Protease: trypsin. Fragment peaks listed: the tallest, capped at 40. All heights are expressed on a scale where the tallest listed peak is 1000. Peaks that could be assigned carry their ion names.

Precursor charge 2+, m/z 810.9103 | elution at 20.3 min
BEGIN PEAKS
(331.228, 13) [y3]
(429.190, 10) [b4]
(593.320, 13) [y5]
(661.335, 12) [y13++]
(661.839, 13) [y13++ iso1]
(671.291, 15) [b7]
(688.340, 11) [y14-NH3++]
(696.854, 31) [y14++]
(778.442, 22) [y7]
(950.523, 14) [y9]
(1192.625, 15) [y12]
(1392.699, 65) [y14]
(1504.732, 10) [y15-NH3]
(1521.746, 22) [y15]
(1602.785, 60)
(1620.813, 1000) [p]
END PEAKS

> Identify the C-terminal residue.
Lysine, i.e. K.

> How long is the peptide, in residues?
Peptide length = 16 residues.

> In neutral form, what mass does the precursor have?
Take the m/z, subtract 1.00728, multiply what remains by 2, and you get 1619.806 Da.

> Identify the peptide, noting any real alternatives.
VEAENGATAGKFDLAK
Confidence: high
Close rivals: none